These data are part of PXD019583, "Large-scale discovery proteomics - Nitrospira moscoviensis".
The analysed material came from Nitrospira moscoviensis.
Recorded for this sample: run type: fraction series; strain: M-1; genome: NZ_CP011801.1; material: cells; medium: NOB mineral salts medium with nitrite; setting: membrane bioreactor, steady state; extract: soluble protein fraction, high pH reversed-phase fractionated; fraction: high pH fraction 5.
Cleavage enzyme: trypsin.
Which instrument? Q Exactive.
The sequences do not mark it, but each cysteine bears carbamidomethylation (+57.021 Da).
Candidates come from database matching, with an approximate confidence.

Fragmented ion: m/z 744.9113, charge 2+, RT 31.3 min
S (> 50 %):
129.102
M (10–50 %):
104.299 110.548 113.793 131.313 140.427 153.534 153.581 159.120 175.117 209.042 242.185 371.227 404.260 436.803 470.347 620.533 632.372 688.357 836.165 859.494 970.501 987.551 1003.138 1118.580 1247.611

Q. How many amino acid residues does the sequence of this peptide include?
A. Length: 12 residues.

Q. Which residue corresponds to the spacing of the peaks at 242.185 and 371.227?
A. The gap equals 129.042 and corresponds to glutamate (E), which has a residue mass of 129.043.

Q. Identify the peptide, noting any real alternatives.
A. LKEMQLNLDKTR [99%]

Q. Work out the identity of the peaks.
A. 175.117 [y1] | 242.185 [b2] | 371.227 [b3] | 404.260 [y3] | 632.372 [y5] | 859.494 [y7] | 987.551 [y8] | 1118.580 [y9]

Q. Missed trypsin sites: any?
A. 2 (after K2 and K10).

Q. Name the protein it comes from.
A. Periplasmic heavy metal sensor (NITMOv2_3763, A0A0K2GH25), residues 82 to 93.